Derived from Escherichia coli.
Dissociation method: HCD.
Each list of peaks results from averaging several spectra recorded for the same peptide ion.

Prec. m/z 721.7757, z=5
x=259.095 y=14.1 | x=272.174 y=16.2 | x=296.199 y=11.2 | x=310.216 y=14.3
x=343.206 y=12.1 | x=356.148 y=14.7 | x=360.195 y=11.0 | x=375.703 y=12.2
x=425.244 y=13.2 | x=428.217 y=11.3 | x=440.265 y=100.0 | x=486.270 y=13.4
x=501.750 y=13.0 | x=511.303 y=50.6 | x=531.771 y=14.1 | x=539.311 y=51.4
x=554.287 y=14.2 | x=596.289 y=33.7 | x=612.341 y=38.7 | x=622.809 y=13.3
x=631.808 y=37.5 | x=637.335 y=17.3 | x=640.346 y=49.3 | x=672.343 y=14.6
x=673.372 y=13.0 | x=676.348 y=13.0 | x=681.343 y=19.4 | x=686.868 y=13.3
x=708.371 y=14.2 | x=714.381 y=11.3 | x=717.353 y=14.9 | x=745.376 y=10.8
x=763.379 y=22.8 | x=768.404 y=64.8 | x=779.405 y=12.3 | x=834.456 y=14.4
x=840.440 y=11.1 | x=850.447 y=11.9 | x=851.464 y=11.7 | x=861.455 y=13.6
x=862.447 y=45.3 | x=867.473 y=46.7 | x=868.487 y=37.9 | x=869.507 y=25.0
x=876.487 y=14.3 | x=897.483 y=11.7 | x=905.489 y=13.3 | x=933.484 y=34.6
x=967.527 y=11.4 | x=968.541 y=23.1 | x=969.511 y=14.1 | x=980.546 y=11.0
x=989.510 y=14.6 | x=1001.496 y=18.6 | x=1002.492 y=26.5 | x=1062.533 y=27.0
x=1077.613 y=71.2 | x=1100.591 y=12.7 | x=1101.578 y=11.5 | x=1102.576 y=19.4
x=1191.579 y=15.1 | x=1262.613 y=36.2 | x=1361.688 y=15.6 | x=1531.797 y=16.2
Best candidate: VRYEQSVAEEAVVAPVVEETAAAEPIVQEAPAPR
Confidence: 0.99
Calculated monoisotopic mass: 3603.8421 Da
Share of listed intensity explained: 71%
Bond coverage: 16 of 33
Residues the ladder does not order: V1-Q5, V13-A14, P15-E24, P25-I26, P31-A32, P33-R34
Assigned peaks: [(272.17, "y2"), (440.27, "y4"), (511.30, "y5"), (640.35, "y6"), (768.40, "y7"), (867.47, "y8"), (1077.61, "y10"), (539.31, "y10++"), (676.35, "b5"), (763.38, "b6"), (862.45, "b7"), (933.48, "b8"), (1062.53, "b9"), (531.77, "b9++"), (1191.58, "b10"), (596.29, "b10++"), (1262.61, "b11"), (631.81, "b11++"), (1361.69, "b12"), (681.34, "b12++"), (1531.80, "b14"), (375.70, "y7-H2O++"), (850.45, "y8-NH3"), (745.38, "b6-H2O"), (622.81, "b11-H2O++"), (672.34, "b12-H2O++"), (905.49, "b17-NH3++"), (969.51, "b18-H2O++"), (834.46, "a7"), (259.10, "EE internal"), (296.20, "PVV internal"), (310.22, "PIV internal"), (425.24, "PVVE internal"), (428.22, "VQEA internal"), (554.29, "PVVEE internal"), (851.46, "y8-NH3 iso1"), (868.49, "y8 iso1")]